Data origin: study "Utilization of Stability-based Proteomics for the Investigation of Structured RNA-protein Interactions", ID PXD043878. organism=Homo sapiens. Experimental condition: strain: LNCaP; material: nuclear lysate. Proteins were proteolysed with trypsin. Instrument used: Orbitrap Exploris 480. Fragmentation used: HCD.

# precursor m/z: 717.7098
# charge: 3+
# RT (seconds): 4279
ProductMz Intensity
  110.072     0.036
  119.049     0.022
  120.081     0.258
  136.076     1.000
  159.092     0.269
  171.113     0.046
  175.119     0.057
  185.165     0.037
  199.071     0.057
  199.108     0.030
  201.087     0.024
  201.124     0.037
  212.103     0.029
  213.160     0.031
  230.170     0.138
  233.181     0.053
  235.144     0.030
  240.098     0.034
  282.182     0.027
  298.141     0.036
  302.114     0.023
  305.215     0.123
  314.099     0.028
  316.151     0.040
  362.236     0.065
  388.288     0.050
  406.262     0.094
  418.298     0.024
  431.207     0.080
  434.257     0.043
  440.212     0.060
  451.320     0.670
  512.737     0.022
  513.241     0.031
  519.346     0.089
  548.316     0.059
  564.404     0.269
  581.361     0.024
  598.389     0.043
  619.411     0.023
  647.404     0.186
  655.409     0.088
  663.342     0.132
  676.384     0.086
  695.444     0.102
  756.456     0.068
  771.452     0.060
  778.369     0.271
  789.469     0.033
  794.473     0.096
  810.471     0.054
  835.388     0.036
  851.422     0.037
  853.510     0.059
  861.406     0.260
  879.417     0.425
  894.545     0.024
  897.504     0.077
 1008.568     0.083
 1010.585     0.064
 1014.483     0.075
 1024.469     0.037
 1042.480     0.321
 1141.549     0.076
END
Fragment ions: 136.076 immonium Y, 451.320 y1, 879.417 b5, 1042.480 b6, 778.369 b4, 564.404 y2, 159.092 immonium W, 861.406 b5-H2O, 663.342 b3, 305.215 tag ion, 695.444 y3, 897.504 y5, 1141.549 b7, 1014.483 a6, 362.236 b1, 1010.585 y6, 548.316 b2, 810.471 y4, 316.151 int. LSD, 201.124 int. LS, 1024.469 b6-H2O, 851.422 a5, 185.165 int. VL-CO, 298.141 int. LSD-H2O, 213.160 int. VL, 302.114 int. WD
Proposed sequence: (tmtpro)-GWDDTYVLSDMLK(tmtpro) [0.99]
PTMs: a TMTpro tag on the N-terminus and a TMTpro tag on K13 | Chemical formula: C85[13C]14H153N17[15N]4O29S | Monoisotopic mass: 2150.1215 Da | Error: -6.5 ppm | Matched intensity: 67% | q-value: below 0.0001 | Order not shown by the fragments: none